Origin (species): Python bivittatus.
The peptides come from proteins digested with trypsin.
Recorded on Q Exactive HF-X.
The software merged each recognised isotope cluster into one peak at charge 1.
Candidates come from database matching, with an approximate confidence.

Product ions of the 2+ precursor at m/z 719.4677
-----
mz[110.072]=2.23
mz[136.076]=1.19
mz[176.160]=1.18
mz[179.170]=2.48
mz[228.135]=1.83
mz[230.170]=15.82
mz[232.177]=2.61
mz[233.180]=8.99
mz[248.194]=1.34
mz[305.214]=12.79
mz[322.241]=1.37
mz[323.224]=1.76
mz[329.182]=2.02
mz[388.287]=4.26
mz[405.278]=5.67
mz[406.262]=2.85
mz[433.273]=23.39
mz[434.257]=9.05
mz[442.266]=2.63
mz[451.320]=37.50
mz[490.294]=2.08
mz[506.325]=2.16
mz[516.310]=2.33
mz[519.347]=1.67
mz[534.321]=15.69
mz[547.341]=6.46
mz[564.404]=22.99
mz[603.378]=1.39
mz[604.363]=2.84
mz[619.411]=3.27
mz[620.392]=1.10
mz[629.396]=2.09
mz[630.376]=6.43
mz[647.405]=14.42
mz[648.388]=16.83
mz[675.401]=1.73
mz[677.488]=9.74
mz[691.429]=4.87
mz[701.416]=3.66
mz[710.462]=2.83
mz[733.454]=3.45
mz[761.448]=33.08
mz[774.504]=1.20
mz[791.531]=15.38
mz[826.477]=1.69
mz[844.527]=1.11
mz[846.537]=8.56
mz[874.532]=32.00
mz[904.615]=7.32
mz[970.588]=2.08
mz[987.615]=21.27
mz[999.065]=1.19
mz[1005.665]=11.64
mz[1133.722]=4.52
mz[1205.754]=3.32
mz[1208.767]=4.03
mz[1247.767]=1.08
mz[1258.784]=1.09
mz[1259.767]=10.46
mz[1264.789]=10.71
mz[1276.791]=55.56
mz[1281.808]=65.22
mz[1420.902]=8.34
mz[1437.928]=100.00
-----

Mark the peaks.
1437.928 = precursor | 451.320 = y1 | 761.448 = b4 | 874.532 = b5 | 433.273 = b1 | 564.404 = y2 | 987.615 = b6 | 534.321 = b2 | 791.531 = y4 | 647.405 = b3 | 305.214 = tag ion | 1005.665 = y6 | 677.488 = y3 | 846.537 = a5 | 904.615 = y5 | 630.376 = b3-NH3 | 405.278 = a1 | 733.454 = a4 | 619.411 = a3 | 710.462 = precursor-H2O 2+ | 442.266 = int(TLNI) | 516.310 = b2-H2O | 506.325 = a2 | 629.396 = b3-H2O | 970.588 = b6-NH3 | 329.182 = int(TLN) | 228.135 = int(LN) | 774.504 = y4-NH3

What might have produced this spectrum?
(+304.21)-QTLNIIK(+304.21)
Assignment confidence: 99%
Other contenders: none found